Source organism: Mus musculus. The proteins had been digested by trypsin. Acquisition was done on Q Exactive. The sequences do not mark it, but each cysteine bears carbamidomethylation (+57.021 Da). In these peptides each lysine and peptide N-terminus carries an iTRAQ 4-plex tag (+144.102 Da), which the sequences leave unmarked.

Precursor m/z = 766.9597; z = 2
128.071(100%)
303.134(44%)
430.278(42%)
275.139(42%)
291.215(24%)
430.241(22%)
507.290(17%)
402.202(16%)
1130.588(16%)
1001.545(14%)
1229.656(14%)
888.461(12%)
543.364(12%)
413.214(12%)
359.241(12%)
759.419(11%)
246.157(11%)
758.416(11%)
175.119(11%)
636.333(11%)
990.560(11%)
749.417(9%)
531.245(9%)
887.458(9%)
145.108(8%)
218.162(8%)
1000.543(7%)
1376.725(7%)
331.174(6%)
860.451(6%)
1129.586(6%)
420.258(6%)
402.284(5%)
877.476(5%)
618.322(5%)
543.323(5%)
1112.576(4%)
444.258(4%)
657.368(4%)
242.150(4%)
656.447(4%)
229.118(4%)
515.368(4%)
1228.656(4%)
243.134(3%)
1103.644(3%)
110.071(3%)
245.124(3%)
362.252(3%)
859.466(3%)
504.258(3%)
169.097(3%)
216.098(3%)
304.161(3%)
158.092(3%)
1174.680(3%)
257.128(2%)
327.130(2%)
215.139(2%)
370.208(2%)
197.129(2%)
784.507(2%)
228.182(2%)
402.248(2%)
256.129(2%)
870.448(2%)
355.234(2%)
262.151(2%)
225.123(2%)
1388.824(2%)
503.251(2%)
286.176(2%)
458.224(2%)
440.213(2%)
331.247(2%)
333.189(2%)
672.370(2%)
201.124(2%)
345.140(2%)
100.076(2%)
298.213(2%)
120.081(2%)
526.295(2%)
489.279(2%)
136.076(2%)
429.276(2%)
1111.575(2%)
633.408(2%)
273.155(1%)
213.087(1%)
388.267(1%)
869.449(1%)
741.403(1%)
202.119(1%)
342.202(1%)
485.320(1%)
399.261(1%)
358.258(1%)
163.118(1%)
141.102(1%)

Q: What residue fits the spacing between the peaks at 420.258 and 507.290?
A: The gap comes to 87.032. The residue that fits is serine (S), residue mass 87.032.

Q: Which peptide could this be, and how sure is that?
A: TLAILQIESEK (99%)

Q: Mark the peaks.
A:
430.28,b3
291.22,y1
430.24,y6-18^2
507.29,y3
543.36,b4
359.24,b2
246.16,b1
636.33,y4
990.56,y7
749.42,y5
145.11,whole tag
218.16,a1
860.45,y6-17
420.26,y2
402.28,a3
877.48,y6
618.32,y4-18
543.32,y8-18^2
656.45,b5
515.37,a4
1103.64,y8
859.47,y6-18
1174.68,y9
784.51,b6
402.25,y2-18
355.23,internal-ILQ
458.22,internal-QIES
331.25,a2
298.21,internal-LAI
489.28,y3-18

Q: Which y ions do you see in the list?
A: y1, y2, y3, y4, y5, y6, y7, y8 and y9.